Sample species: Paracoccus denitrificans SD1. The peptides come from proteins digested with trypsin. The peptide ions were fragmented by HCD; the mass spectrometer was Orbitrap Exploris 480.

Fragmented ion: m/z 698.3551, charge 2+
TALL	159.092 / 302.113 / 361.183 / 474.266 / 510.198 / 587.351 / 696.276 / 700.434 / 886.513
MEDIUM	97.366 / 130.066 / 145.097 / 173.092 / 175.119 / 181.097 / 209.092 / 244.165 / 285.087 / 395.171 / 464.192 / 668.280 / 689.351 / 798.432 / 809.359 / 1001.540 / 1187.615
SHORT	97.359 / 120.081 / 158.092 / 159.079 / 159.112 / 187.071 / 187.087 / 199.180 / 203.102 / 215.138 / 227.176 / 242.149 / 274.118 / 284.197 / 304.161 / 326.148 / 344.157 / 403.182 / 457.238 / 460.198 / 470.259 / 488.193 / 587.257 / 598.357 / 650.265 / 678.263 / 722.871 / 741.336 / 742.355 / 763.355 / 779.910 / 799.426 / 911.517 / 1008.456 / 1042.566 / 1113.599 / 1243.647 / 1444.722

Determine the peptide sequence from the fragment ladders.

Precursor m/z 698.3551, charge 2+, neutral mass 1394.696 Da.

From a start of water plus a proton (19.018), the y ions read from the C-terminal end:
y1 175.119: +156.101 = R
y2 304.161: +129.042 = E
y3 361.183: +57.022 = G
y4 474.266: +113.083 = L/I
y5 587.351: +113.085 = L/I
y6 700.434: +113.083 = L/I
y7 886.513: +186.079 = W
y8 1001.540: +115.027 = D
y9 1187.615: +186.075 = W
Mass difference, last y ion to MH+: 208.09 = a gap that fits A + H (order open)

b-ion series, N-terminus onward, starting at 1.007 (a proton):
b2 209.092: +208.085 = a gap that fits A + H (order open)
b3 395.171: +186.079 = W
b4 510.198: +115.027 = D
b5 696.276: +186.078 = W
b6 809.359: +113.083 = L/I

These singly charged ions give only part of the sequence: {208.085}WDWLLLGER. Any L could be I.

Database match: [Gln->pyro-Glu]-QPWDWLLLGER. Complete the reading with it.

208.085 = [Gln->pyro-Glu]-QP (calculated 208.085)
Its calculated mass is 1394.698 Da, and the precursor gives 1394.696.

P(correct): 0.99
Matched peaks:
175.12,y1
304.16,y2
361.18,y3
474.27,y4
587.35,y5
700.43,y6
886.51,y7
1001.54,y8
1187.62,y9
209.09,b2
395.17,b3
510.20,b4
696.28,b5
809.36,b6
158.09,y1-NH3
344.16,y3-NH3
457.24,y4-NH3
678.26,b5-H2O
181.10,a2
668.28,a5
689.35,p-H2O²⁺
187.07,int GE
199.18,int LL-CO
227.18,int LL
274.12,int WD-CO
284.20,int LLG
302.11,int WD
488.19,int WDW
159.09,Imm-W